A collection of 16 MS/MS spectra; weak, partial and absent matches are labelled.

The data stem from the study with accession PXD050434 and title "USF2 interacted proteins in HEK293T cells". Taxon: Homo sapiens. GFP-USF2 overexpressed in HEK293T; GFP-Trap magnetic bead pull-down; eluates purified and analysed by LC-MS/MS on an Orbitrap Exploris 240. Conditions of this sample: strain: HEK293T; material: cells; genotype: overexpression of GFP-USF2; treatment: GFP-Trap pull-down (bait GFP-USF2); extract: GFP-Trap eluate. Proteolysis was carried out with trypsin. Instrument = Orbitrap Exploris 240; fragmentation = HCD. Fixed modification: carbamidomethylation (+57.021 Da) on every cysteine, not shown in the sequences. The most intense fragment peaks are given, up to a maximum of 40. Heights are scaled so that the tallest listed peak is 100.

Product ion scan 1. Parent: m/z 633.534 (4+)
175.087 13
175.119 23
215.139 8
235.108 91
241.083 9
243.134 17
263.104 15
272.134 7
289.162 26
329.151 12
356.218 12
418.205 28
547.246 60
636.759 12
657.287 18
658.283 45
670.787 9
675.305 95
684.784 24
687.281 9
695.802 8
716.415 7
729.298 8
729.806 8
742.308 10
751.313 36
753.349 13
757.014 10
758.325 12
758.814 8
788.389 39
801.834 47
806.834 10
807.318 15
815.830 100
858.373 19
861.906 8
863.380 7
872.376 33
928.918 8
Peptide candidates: unidentified

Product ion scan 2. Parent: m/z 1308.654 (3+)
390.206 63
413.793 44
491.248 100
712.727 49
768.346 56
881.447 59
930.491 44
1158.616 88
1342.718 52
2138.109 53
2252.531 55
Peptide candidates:
1. RQGASFIGILDIAGFEIFDLNSFEQLCINYTNEK via the M+1 peak: 55%
Fragment assignments: 491.248 -> y4+, 1158.616 -> b11+, 390.206 -> y3+, 881.447 -> y7+, 768.346 -> y6+

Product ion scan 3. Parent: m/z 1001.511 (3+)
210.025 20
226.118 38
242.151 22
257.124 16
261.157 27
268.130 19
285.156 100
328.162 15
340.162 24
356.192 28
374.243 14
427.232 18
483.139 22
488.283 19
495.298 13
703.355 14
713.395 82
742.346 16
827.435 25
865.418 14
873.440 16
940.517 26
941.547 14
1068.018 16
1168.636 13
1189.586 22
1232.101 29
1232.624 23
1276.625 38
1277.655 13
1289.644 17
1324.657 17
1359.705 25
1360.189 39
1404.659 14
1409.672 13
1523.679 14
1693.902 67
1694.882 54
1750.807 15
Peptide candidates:
1. NAVAALSEISESHPNSNLLDLNPQNINK: 90%
Fragment assignments: 285.156 -> b3+, 713.395 -> y6+, 1693.902 -> y15+, 226.118 -> internal-PQ, 1232.101 -> y22++, 356.192 -> b4+, 261.157 -> y2+, 940.517 -> y8+, 827.435 -> y7+, 1359.705 -> y25++, 340.162 -> internal-NPQ, 242.151 -> internal-AVA, 488.283 -> y4+, 268.130 -> b3-NH3+, 427.232 -> b5+, 374.243 -> y3+, 1168.636 -> y10+

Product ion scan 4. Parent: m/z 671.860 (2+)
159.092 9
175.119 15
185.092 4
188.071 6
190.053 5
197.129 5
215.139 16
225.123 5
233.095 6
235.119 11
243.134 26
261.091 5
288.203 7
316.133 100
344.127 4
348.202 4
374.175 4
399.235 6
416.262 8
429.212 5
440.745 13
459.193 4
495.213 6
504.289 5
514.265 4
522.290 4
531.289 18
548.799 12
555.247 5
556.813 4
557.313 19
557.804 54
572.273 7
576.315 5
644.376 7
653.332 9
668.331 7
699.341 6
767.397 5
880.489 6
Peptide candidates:
1. LDPHLVLDQLR and an aluminium ion in place of three protons (+23.958 Da), position not fixed by the fragments: 90%
Fragment assignments: 557.804 -> y9++, 175.119 -> y1+, 440.745 -> y7++, 548.799 -> y9-H2O++, 416.262 -> y3+, 288.203 -> y2+, 668.331 -> y5+, 399.235 -> y3-NH3+, 699.341 -> internal-PHLVLD(al), 880.489 -> y7+, 555.247 -> y4+, 767.397 -> y6+, 576.315 -> b5+, 348.202 -> internal-PHL

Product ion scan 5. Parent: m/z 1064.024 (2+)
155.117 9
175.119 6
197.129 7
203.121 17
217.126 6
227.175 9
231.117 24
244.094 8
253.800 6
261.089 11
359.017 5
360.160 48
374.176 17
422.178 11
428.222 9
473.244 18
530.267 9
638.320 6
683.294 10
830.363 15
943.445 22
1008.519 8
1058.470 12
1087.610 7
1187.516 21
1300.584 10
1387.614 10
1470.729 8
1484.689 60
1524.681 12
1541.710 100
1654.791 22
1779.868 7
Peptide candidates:
1. VMELLGPSLEDLFNFCSR: 99%
Fragment assignments: 1541.710 -> y13+, 1484.689 -> y12+, 360.160 -> b3+, 231.117 -> b2+, 1654.791 -> y14+, 943.445 -> y7+, 1187.516 -> y9+, 473.244 -> b4+, 203.121 -> a2+, 374.176 -> internal-MEL, 830.363 -> y6+, 1058.470 -> y8+, 1524.681 -> y13-NH3+, 261.089 -> internal-ME, 422.178 -> y3+, 683.294 -> y5+, 227.175 -> internal-LL, 175.119 -> y1+

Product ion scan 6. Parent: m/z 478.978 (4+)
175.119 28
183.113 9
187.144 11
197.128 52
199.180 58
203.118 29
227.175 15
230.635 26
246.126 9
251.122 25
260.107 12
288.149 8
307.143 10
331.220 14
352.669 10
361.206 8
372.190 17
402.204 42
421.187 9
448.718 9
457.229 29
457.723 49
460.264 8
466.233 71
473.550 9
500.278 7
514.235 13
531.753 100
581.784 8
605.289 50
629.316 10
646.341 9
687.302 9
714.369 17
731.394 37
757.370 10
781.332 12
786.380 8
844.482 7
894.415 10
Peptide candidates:
1. KLEEEQIILEDQNCK plus an aluminium ion in place of three protons (+23.958 Da), site not determined: 40%
Fragment assignments: 307.143 -> y2+, 629.316 -> b5+, 757.370 -> b6+, 421.187 -> y3+, 500.278 -> b4+

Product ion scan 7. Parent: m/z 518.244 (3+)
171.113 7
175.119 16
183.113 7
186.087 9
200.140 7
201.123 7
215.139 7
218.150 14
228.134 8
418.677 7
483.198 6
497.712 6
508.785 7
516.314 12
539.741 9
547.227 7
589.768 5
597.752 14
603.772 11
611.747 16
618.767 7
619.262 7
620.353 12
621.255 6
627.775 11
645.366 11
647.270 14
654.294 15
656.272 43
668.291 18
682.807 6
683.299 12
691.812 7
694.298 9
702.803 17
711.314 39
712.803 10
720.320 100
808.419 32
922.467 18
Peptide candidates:
1. IGQLEEQLEQEAK + a calcium ion in place of two protons (+37.947 Da) (site open): 40%
Fragment assignments: 720.320 -> y12++, 711.314 -> y12-H2O++, 218.150 -> y2+, 683.299 -> y11-NH3++, 627.775 -> y10++, 619.262 -> y10-NH3++, 171.113 -> b2+, 691.812 -> y11++, 618.767 -> y10-H2O++, 200.140 -> y2-H2O+, 201.123 -> y2-NH3+, 682.807 -> y11-H2O++, 497.712 -> y8-H2O++

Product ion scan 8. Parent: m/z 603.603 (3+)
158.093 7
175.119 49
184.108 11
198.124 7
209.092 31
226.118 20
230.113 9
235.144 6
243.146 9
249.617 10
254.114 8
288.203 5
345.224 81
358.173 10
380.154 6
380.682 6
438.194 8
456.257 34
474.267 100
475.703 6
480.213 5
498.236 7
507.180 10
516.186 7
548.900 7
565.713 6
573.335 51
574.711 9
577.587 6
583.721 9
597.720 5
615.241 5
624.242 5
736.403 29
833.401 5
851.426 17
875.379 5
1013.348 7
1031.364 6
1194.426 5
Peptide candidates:
1. NKDQGTYEDYVEGLR, carrying a sodium ion in place of a proton (+21.982 Da) at an undetermined site: 90%
Fragment assignments: 474.267 -> y4+, 345.224 -> y3+, 573.335 -> y5+, 175.119 -> y1+, 456.257 -> y4-H2O+, 736.403 -> y6+, 226.118 -> b2-NH3+, 851.426 -> y7+, 243.146 -> b2+, 158.093 -> y1-NH3+, 380.154 -> b3+, 288.203 -> y2+

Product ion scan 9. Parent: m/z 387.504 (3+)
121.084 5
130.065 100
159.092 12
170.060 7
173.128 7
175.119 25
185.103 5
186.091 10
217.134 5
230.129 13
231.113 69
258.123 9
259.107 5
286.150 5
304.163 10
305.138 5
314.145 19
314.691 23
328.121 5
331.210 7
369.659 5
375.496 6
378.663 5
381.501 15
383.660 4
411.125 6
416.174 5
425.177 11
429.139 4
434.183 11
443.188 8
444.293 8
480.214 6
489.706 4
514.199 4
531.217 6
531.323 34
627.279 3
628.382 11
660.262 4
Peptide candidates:
1. QFEEIWER, carrying an aluminium ion in place of three protons (+23.958 Da) at an undetermined site: 90%
Fragment assignments: 175.119 -> y1+, 314.145 -> y4++, 381.501 -> precursor-H2O+++, 159.092 -> immonium W, 434.183 -> y6-H2O++, 258.123 -> b2-H2O+, 443.188 -> y6++, 305.138 -> y4-H2O++, 378.663 -> y5++, 369.659 -> y5-H2O++, 328.121 -> y2+, 259.107 -> b2-NH3+, 514.199 -> y3+, 627.279 -> y4+

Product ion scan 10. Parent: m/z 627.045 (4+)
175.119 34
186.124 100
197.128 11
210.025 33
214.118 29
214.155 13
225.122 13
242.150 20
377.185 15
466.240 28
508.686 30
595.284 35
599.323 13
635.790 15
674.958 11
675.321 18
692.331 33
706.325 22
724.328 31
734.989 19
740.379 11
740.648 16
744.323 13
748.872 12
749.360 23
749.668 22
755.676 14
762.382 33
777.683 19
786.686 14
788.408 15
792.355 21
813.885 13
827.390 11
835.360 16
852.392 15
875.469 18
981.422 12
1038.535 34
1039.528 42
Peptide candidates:
1. LQQLFNHTMFILEQEEYQR with a calcium ion in place of two protons (+37.947 Da) (unlocalised): 40%
Fragment assignments: 595.284 -> y4+, 175.119 -> y1+, 724.328 -> y5+, 466.240 -> y3+, 706.325 -> y5-H2O+, 242.150 -> b2+, 835.360 -> y6-NH3+, 852.392 -> y6+, 225.122 -> b2-NH3+, 214.155 -> a2+, 674.958 -> y15+++, 827.390 -> b13++

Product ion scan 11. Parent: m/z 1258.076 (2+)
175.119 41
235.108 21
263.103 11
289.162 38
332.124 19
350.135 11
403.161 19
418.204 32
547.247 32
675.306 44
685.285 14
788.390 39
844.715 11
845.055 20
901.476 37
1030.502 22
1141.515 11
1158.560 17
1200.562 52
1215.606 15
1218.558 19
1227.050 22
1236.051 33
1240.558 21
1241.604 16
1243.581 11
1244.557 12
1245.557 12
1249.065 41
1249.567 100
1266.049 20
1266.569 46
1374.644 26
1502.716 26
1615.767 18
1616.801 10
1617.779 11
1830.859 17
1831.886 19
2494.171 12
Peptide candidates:
1. DFSALESQLQDTQELLQEENR with a sodium ion in place of a proton (+21.982 Da) (unlocalised): 90%
Fragment assignments: 1249.567 -> precursor-NH3++, 1200.562 -> y20++, 675.306 -> y5+, 175.119 -> y1+, 1249.065 -> precursor-H2O++, 788.390 -> y6+, 289.162 -> y2+, 901.476 -> y7+, 547.247 -> y4+, 418.204 -> y3+, 1374.644 -> y11+, 1502.716 -> y12+, 1030.502 -> y8+, 235.108 -> a2+, 403.161 -> b4-H2O+, 332.124 -> b3-H2O+, 1830.859 -> y15+, 1158.560 -> y9+, 1241.604 -> y10-H2O+, 685.285 -> b6+, 263.103 -> b2+, 1141.515 -> b10+, 350.135 -> b3+

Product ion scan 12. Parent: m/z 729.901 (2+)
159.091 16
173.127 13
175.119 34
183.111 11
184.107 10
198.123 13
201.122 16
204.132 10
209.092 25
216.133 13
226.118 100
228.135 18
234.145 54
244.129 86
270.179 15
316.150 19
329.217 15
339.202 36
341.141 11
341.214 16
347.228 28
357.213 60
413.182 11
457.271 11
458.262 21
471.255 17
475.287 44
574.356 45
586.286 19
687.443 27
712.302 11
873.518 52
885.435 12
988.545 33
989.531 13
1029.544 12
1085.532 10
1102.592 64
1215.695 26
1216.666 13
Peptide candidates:
1. DKINN(deam)WIVQLSK: 99%
Fragment assignments: 226.118 -> b2-H2O+, 244.129 -> b2+, 1102.592 -> y9+, 357.213 -> b3+, 234.145 -> y2+, 873.518 -> y7+, 574.356 -> y5+, 475.287 -> y4+, 339.202 -> b3-H2O+, 988.545 -> y8+, 347.228 -> y3+, 687.443 -> y6+, 458.262 -> y4-NH3+, 586.286 -> b5+, 228.135 -> internal-IN, 471.255 -> b4+, 159.091 -> immonium W, 201.122 -> internal-LS, 329.217 -> a3+, 173.127 -> internal-LS-CO, 216.133 -> a2+, 183.111 -> internal-LS-H2O

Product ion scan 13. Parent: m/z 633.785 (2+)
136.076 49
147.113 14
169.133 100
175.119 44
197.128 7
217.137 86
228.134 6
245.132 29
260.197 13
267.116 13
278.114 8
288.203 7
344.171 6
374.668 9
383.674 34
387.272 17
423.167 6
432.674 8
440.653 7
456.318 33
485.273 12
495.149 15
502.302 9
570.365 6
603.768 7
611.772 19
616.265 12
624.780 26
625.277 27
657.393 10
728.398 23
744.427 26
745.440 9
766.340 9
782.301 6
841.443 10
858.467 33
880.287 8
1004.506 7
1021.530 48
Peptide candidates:
1. LNGTDPEDVIR plus a calcium ion in place of two protons (+37.947 Da), site not determined: 90%
Fragment assignments: 175.119 -> y1+, 625.277 -> precursor-NH3++, 624.780 -> precursor-H2O++, 728.398 -> y6+, 387.272 -> y3+, 485.273 -> y4-NH3+, 502.302 -> y4+, 432.674 -> y7-NH3++, 288.203 -> y2+, 228.134 -> b2+

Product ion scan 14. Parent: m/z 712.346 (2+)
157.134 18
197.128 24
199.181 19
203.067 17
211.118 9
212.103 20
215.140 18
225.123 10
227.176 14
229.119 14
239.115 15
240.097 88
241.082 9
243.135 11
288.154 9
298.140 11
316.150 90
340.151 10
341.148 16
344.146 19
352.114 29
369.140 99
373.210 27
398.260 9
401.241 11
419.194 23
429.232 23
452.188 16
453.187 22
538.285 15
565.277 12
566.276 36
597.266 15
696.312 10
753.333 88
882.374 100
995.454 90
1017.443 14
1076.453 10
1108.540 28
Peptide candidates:
1. SDLLLEGFN(-nh3)NYR: 35%
2. SDLLLEGFNN(-nh3)YR: 35%
Localization is not certain.
Fragment assignments (best match): 882.374 -> y7+, 995.454 -> y8+, 316.150 -> b3+, 753.333 -> y6+, 1108.540 -> y9+, 429.232 -> b4+, 199.181 -> internal-LL-CO, 215.140 -> internal-LE-CO, 203.067 -> b2+, 227.176 -> internal-LL, 229.119 -> internal-DL, 298.140 -> b3-H2O+, 243.135 -> internal-LE, 401.241 -> a4+, 696.312 -> y5+, 225.123 -> internal-LE-H2O, 288.154 -> a3+

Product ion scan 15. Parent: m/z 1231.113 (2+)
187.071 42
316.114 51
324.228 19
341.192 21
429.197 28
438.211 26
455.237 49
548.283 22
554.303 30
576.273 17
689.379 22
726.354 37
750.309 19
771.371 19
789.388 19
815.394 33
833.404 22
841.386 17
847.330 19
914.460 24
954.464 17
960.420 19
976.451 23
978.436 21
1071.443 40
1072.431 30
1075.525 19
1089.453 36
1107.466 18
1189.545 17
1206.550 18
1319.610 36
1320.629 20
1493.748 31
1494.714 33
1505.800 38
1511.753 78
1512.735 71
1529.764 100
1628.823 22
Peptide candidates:
1. GEELFTGVVPILVELDGDVNGHK + an aluminium ion in place of three protons (+23.958 Da) (site open): 90%
Fragment assignments: 1529.764 -> y14+, 1511.753 -> y14-H2O+, 1512.735 -> y14-NH3+, 316.114 -> b3+, 455.237 -> y4+, 187.071 -> b2+, 726.354 -> y7+, 1319.610 -> y12+, 1089.453 -> y10-H2O+, 815.394 -> b8-H2O+, 554.303 -> y5+, 429.197 -> b4+, 438.211 -> y4-NH3+, 914.460 -> b9-H2O+, 833.404 -> b8+, 1628.823 -> y15+, 689.379 -> internal-PILVE(al)L, 341.192 -> y3+, 324.228 -> internal-PIL, 1107.466 -> y10+, 1206.550 -> y11+, 841.386 -> y8+, 954.464 -> y9+, 576.273 -> b5+

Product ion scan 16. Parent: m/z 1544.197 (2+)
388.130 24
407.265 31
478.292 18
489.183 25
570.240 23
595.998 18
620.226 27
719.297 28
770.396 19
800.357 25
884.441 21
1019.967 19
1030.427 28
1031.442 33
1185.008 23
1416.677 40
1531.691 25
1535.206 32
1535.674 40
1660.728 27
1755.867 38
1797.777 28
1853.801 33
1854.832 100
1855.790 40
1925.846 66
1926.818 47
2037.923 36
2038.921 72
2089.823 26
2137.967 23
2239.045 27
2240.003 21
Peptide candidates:
1. MTEEEVETVLAGHEDSN(deam)GCINYEAFLK via the M+1 peak: 80%
2. MTEEEVETVLAGHEDSNGCINYEAFLK via the M+2 peak: 5%
Either deamidation, or the instrument picked a heavier isotope.
Fragment assignments (best match): 1854.832 -> y16+, 2038.921 -> y18+, 1925.846 -> y17+, 1855.790 -> b17-NH3+, 407.265 -> y3+, 1030.427 -> b9-H2O+, 719.297 -> b6+, 1797.777 -> y15+, 1660.728 -> y14+, 620.226 -> b5+, 2239.045 -> y20+, 2089.823 -> b19+, 489.183 -> internal-TEEE, 1531.691 -> y13+, 2137.967 -> y19+, 884.441 -> y7+, 770.396 -> y6+, 1019.967 -> y18++